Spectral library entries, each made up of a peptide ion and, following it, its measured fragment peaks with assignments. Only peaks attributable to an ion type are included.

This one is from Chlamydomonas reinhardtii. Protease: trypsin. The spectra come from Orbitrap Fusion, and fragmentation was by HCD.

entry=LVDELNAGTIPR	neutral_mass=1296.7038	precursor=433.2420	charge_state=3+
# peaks
158.092; 0.14 <y1-NH3+>
175.119; 0.47 <y1+>
185.165; 0.86 <a2+>
213.160; 0.29 <b2+>
217.082; 0.39 <DE-CO internal>
245.077; 0.50 <DE internal>
255.145; 0.65 <y2-NH3+>
263.160; 0.12 <y5-H2O++>
272.171; 0.95 <y2+>
328.186; 0.28 <b3+>
344.145; 0.14 <VDE internal>
358.160; 0.25 <DEL internal>
385.256; 0.46 <y3+>
457.229; 0.38 <b4+>
486.303; 0.51 <y4+>
525.313; 0.45 <y5-H2O+>
543.325; 1.00 <y5+>
570.312; 0.15 <b5+>
596.351; 0.23 <y6-H2O+>
614.361; 0.43 <y6+>
684.353; 0.12 <b6+>
710.395; 0.33 <y7-H2O+>
728.404; 0.19 <y7+>
823.477; 0.17 <y8-H2O+>
//
Confidence: 99%

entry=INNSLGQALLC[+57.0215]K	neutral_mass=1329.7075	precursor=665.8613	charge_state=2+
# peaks
129.102; 0.18 <y1-H2O+>
147.113; 0.16 <y1+>
200.103; 0.12 <QA internal>
211.107; 0.13 <b2-NH3+>
228.134; 0.61 <b2+>
307.143; 0.59 <y2+>
325.151; 0.19 <b3-NH3+>
342.177; 0.16 <b3+>
420.228; 0.43 <y3+>
429.208; 0.23 <b4+>
533.312; 0.22 <y4+>
604.349; 0.26 <y5+>
657.344; 0.17 <prec-NH3++>
732.406; 0.13 <y6+>
789.428; 1.00 <y7+>
902.513; 0.49 <y8+>
989.545; 0.50 <y9+>
1103.589; 0.54 <y10+>
1217.625; 0.13 <y11+>
//
Confidence: 99%

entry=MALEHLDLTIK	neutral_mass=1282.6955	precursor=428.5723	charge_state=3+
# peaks
104.053; 0.34 <imm(M)>
110.071; 0.41 <imm(H)>
129.102; 0.56 <y1-H2O+>
130.086; 0.49 <y1-NH3+>
147.113; 0.58 <y1+>
175.090; 0.32 <a2+>
260.197; 0.21 <y2+>
474.329; 0.26 <y4+>
475.769; 0.44 <y8-H2O++>
484.774; 0.21 <y8++>
541.316; 0.42 <y9++>
576.834; 1.00 <y10++>
702.440; 0.31 <y6+>
839.501; 0.29 <y7+>
968.541; 0.29 <y8+>
//
Confidence: 99%